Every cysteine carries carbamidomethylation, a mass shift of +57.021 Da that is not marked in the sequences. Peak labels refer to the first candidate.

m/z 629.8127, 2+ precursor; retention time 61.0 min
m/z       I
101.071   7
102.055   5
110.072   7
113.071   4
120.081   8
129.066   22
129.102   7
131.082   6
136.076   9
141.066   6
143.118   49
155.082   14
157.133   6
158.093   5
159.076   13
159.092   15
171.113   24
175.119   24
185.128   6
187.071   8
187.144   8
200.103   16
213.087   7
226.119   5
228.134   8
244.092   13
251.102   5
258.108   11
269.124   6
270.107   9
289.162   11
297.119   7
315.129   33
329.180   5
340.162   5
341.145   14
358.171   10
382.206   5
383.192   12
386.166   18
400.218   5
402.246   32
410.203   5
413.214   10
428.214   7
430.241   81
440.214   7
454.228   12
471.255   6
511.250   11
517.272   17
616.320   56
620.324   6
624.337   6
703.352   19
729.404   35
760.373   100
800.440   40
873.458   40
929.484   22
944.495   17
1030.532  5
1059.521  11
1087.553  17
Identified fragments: {"y1": 175.119, "y3": 289.162, "y4": 402.246, "y5": 517.272, "y6": 703.352, "y7": 760.373, "y8": 873.458, "y9": 944.495, "y10": 1059.521, "b2": 129.066, "b3": 200.103, "b4": 315.129, "b5": 386.166, "y1-NH3": 158.093, "b4-H2O": 297.119, "a2": 101.071, "a5": 358.171, "GAD internal": 244.092, "ADA internal": 258.108, "W immonium": 159.092}
Peptide matches: {"AGADALGWDLGGR": "firm, 99%"}
Mods: none; Formula: C54H83N17O18; Monoisotopic mass: 1257.6102 Da; Precursor error: +0.5 ppm; Explained intensity: 42%; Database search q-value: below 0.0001; Species: Myxococcus xanthus; Precursor neutral mass: 1257.611 Da; Residues whose order the peaks leave open: A1-G2
Another precursor seems to contribute: GLGTEALWPASR, charge 2, m/z 629.33; its peaks: b2 171.113, b3 228.134, b4 329.180, y4 430.241, y5 616.320, y6 729.404, y7 800.440, y8 929.484, y9 1030.532, y10 1087.553

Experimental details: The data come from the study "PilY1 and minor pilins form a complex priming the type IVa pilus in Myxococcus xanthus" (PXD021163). Sample origin: Myxococcus xanthus DK 1622. Enzyme: trypsin. Tandem mass spectra were obtained on Q Exactive.